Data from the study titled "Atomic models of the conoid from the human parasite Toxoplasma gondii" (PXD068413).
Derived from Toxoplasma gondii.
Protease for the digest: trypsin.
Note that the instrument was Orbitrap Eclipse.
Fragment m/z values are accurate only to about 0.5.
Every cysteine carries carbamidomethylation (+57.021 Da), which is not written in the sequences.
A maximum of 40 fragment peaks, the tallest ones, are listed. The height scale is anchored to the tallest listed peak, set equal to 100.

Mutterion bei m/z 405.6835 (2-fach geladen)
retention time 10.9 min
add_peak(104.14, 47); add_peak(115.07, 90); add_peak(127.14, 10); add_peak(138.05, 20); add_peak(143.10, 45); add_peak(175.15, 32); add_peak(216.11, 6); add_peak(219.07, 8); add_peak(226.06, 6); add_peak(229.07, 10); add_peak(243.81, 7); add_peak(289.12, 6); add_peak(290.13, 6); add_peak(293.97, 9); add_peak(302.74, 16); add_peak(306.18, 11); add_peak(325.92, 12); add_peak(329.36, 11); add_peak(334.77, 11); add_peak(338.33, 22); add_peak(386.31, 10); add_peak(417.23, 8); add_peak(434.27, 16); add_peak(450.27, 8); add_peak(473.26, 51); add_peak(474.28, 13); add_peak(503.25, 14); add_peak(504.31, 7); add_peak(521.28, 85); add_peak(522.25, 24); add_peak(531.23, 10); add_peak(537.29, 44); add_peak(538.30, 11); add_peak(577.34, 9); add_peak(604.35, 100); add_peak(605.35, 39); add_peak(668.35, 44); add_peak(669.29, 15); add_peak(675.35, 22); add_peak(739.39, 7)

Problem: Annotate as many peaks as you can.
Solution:
m/z 175.15: y1 +R
m/z 306.18: y2 +M
m/z 434.27: y3 +Q
m/z 521.28: y4 +S
m/z 668.35: y5 +M[+15.9949]
m/z 334.77: y5++
m/z 739.39: y6 +A
m/z 143.10: b2 +AA
m/z 290.13: b3 +M[+15.9949]
m/z 289.12: y2-NH3
m/z 417.23: y3-NH3
m/z 503.25: y4-H2O
m/z 115.07: a2
m/z 104.14: imm(M)
m/z 522.25: y4 isotope
m/z 669.29: y5 isotope

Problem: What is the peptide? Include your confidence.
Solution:
1. AAM[+15.9949]SQMR (secure)

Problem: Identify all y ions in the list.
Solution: y1, y2, y3, y4, y5 and y6.

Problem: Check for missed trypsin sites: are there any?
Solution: Missed cleavages: none.